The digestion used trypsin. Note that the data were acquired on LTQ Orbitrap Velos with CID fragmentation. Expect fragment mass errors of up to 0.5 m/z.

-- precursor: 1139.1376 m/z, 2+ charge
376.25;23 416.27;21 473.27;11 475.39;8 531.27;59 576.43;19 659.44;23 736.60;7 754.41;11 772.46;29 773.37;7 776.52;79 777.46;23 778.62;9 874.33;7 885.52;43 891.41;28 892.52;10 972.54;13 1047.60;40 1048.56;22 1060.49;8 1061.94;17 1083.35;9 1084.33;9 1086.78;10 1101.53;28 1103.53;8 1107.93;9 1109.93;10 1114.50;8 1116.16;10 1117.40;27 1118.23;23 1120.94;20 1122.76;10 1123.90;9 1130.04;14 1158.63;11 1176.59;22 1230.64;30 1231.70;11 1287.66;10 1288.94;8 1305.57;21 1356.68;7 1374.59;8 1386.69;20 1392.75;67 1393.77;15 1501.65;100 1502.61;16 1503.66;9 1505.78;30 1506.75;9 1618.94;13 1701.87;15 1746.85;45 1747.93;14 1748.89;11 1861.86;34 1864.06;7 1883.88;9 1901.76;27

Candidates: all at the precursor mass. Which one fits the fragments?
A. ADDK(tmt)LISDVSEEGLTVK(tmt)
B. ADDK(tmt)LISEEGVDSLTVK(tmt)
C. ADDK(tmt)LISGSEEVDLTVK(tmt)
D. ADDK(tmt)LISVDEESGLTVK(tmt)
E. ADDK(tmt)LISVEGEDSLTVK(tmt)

The peptide is ADDK(tmt)LISEEGVDSLTVK(tmt) (B). b and y ions matched to peaks: 14 for A, 23 for B, 16 for C, 14 for D and 18 for E.

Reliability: 99%
Matched peaks: y1 = 376.25, y2 = 475.39, y3 = 576.43, y5 = 776.52, y6 = 891.41, y8 = 1047.60, y9 = 1176.59, y10 = 1305.57, y11 = 1392.75, y12 = 1505.78, y13 = 1618.94, y16^2 = 1103.53, b4 = 659.44, b5 = 772.46, b6 = 885.52, b7 = 972.54, b8 = 1101.53, b9 = 1230.64, b10 = 1287.66, b11 = 1386.69, b12 = 1501.65, b14 = 1701.87, y6-NH3 = 874.33, y9-H2O = 1158.63, b5-H2O = 754.41, b16-H2O = 1883.88, p-H2O^2 = 1130.04, b5 M+1 = 773.37, y5 M+1 = 777.46, y6 M+1 = 892.52, y8 M+1 = 1048.56, b9 M+1 = 1231.70, y11 M+1 = 1393.77, b12 M+1 = 1502.61, y12 M+1 = 1506.75